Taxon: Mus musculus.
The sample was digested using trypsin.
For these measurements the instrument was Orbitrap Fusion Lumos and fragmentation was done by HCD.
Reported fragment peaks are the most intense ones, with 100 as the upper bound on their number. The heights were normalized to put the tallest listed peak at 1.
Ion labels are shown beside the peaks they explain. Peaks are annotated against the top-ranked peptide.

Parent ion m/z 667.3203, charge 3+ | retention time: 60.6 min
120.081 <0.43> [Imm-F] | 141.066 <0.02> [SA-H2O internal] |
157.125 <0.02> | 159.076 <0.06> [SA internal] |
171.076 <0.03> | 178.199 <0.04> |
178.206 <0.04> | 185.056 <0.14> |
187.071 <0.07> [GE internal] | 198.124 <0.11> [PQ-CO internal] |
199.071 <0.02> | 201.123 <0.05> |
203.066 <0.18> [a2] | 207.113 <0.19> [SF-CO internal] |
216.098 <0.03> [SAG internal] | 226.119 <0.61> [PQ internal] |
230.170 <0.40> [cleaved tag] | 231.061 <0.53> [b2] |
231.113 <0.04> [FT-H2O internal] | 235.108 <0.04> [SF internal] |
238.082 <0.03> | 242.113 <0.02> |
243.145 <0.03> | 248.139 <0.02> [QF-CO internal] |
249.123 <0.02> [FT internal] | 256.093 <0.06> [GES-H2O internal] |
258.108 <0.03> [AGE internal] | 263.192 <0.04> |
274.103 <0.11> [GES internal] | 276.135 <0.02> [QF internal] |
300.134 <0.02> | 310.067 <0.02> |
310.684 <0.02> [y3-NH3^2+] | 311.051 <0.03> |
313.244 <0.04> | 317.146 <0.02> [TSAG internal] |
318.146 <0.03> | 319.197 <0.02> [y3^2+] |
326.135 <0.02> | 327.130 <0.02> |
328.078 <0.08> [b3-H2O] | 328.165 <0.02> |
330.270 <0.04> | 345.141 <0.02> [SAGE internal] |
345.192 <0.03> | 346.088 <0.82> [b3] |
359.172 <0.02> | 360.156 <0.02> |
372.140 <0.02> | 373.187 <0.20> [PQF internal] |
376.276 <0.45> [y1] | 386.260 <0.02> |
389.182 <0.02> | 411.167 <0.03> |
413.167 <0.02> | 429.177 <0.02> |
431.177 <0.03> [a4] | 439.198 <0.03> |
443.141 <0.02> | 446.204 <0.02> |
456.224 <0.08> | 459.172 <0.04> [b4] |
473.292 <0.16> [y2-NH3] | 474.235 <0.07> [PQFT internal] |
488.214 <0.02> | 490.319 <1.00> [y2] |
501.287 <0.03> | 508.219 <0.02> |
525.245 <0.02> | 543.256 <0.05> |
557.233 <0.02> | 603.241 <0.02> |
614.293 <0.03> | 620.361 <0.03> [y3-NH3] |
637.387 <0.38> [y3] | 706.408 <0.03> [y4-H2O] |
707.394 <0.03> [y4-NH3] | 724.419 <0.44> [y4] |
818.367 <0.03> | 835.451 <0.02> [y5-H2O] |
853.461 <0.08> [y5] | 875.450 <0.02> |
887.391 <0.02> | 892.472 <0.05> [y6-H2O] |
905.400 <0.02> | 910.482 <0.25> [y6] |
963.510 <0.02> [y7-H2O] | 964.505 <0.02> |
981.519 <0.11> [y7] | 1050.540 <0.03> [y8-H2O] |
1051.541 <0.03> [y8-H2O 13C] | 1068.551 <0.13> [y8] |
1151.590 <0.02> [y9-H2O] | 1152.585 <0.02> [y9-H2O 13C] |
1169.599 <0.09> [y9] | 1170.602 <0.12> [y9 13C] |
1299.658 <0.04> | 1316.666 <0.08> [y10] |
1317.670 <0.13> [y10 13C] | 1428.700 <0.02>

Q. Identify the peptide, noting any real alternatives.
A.
  DDDLPQFTSAGESFNK(+229.16) (very strong, 99%)

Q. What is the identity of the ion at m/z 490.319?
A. The peak at m/z 490.319 is y2: the last 2 residues (NK), charge 1+.

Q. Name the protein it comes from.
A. Cytosol aminopeptidase (Lap3, Q9CPY7), residues 46 to 61.